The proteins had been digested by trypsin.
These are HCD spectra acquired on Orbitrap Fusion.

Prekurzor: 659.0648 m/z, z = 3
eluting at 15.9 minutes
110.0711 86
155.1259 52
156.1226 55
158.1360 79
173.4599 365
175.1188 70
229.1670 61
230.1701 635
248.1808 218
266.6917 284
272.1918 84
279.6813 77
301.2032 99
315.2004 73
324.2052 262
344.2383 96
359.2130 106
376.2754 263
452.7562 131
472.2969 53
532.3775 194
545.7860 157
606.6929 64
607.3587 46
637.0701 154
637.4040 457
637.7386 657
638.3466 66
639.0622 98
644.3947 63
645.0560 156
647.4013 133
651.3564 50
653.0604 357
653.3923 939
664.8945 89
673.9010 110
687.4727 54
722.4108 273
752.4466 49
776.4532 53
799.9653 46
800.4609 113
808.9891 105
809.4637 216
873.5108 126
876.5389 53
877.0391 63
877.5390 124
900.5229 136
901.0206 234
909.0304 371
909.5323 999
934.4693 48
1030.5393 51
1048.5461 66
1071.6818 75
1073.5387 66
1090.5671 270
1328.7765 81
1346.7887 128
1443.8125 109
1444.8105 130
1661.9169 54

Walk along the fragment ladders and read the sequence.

Charge 3+ and m/z 659.0648 put the neutral mass of the precursor at 1974.173 Da.

Reading from the C-terminal end, the y series starts at water plus a proton (19.018):
y1 376.2754: +357.2576 = K(+229.16)
y2 532.3775: +156.1021 = R
y3 647.4013: +115.0238 = a gap consistent with D
y4 776.4532: +129.0519 = E
Intact peptide (MH+) less the final y ion: 1198.73 = an open gap

Stepping through the b ions from the N-terminus, beginning from a proton (1.007):
b1 359.2130: +358.2057 = E with the terminal +229.16
b2 472.2969: +113.0839 = L/I
b 1071.6818: +599.3849 = an open gap
b 1328.7765: +257.0947 = a gap that could be C(+57.02) + P, or E + Q
b 1443.8125: +115.0360 = a gap consistent with D
Mass difference, last b ion to MH+ minus H2O: 513.36 = a gap that could be K(+229.16) + R

Joining the ladders at b 1071.6818 and y 776.4532: 128.05 = Q

These singly charged ions give only part of the sequence: [+229.1629]-EL[gap 599.3849]QE[gap 115.0360]RK[+229.1629]. Mass does not tell L from I, so L stands for either.

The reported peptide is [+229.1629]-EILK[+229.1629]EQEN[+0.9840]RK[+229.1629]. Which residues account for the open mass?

Gap 599.3849 -> LK[+229.1629]E (599.385)
Gap 115.0360 -> N[+0.9840] (115.027)
Calculated mass 1974.172 Da; observed 1974.173 Da.

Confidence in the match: confident
Fragment assignments:
653.3923,prec-17^3
230.1701,whole tag
653.0604,prec-18^3
266.6917,y2^2
722.4108,b8^2
376.2754,y1
324.2052,y3^2
532.3775,y2
647.4013,y3
452.7562,y5^2
1444.8105,b8 13C
800.4609,b9^2
1443.8125,b8
359.2130,b1
808.9891,y9^2
664.8945,b7^2
1328.7765,b7
1071.6818,b5
472.2969,b2
776.4532,y4
752.4466,y8^2